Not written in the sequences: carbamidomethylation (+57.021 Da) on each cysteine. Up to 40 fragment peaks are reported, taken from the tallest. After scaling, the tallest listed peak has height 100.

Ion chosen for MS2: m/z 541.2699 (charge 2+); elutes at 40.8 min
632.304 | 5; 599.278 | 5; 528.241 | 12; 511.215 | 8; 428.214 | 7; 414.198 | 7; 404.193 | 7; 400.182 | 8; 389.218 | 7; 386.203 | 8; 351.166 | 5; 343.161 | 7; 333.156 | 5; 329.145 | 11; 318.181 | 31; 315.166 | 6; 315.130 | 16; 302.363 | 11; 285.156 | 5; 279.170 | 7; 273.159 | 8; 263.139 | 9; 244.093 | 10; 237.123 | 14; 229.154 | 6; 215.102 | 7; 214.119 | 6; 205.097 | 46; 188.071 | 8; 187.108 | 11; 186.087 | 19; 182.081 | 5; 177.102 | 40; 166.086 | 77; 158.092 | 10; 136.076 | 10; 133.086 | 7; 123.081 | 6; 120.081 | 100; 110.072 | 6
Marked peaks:
166.086	y1
237.123	y2
351.166	y3
205.097	b2
318.181	b3
389.218	b4
632.304	b7
333.156	y3-H2O
177.102	a2
158.092	int NA-CO
186.087	int NA
187.108	int DV-CO
214.119	int VN
215.102	int DV
244.093	int GAD
285.156	int VNA
315.130	int AGAD
329.145	int DVN
343.161	int GADV
400.182	int ADVN
120.081	immonium F
Putative peptide: GFIAGADVNAF (high)
Modifications: none
Calculated monoisotopic mass: 1080.5240 Da
Precursor mass error: +1.1 ppm
Explained intensity: 76%
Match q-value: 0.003
Precursor neutral mass: 1080.525 Da
Peptide ends: one end was not made by the enzyme
Order not fixed by the main ion series: G1-F2, G5-D7

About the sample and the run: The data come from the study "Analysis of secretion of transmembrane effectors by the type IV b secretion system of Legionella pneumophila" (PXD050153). Sampled organism(s): Legionella pneumophila. Proteolysis was carried out with trypsin. The instrument was Q Exactive, and the fragmentation method was HCD.